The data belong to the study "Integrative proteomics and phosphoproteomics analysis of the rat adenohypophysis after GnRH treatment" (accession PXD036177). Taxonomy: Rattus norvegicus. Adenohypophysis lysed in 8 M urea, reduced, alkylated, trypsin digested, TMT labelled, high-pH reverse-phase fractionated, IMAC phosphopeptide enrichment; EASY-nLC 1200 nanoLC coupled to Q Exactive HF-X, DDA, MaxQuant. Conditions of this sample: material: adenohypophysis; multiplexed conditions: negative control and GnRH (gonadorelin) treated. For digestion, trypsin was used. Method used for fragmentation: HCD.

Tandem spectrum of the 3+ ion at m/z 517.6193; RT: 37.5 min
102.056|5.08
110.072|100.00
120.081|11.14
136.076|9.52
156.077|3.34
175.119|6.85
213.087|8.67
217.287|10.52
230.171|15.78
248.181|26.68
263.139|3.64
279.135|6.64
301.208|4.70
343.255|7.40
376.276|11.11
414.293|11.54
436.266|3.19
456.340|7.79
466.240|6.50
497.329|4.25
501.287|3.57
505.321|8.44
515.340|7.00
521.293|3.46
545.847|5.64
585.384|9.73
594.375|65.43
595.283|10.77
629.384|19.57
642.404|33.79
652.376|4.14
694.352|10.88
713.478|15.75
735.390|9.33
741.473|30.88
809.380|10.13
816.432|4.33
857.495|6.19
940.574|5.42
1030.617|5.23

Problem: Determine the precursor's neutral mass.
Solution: 1549.836 Da, calculated as (m/z − 1.00728) × 3.

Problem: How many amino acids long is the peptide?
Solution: 11 amino acid residues.

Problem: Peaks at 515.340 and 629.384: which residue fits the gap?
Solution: gap=114.044; residue=asparagine (N); residue mass=114.043

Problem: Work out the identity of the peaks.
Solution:
m/z 629.384: b4
m/z 230.171: intact tag
m/z 414.293: b2
m/z 694.352: y5
m/z 595.283: y4
m/z 809.380: y6
m/z 136.076: imm(Y)
m/z 515.340: b3
m/z 175.119: y1
m/z 466.240: y3
m/z 857.495: b6
m/z 102.056: imm(E)
m/z 301.208: b1
m/z 497.329: b3-H2O

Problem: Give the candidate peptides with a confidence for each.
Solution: [+229.1629]-AITNLDVEQYR (99%)

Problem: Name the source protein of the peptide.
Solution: Glycerol-3-phosphate dehydrogenase, mitochondrial (Gpd2, P35571), residues 125 to 135.